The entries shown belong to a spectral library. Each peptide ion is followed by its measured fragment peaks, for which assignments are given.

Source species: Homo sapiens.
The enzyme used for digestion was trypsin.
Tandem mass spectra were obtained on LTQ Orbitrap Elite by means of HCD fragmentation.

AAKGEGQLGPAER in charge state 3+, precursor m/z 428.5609
529.272 100.0 y5
472.251 81.2 y4
359.028 76.5
208.953 52.6
642.327 40.2 b7
341.017 38.9
375.198 28.5 y3
236.629 27.8 y4++
531.286 27.6
129.102 25.2
175.119 23.3 y1
357.224 18.5
318.922 11.6
149.045 11.3
525.313 10.9
514.262 10.5 b6
127.087 10.1 b3-H2O++
530.342 9.5
265.140 8.9 y5++
500.242 8.8
455.224 8.5 y4-NH3
115.086 8.5 a2
625.295 8.1 b7-NH3
307.666 8.0
457.240 7.9 b5
355.696 7.9
266.148 7.8
213.645 7.7
659.382 7.6
143.082 7.6 b2
102.055 7.3 Imm-E
155.081 7.1 int. GP
167.055 7.1
760.433 7.0
571.283 6.9
483.221 6.4
101.071 6.4 Imm-Q
512.245 6.3 y5-NH3
304.162 5.9 y2
321.661 5.8 b7++
Assignment confidence: 0.99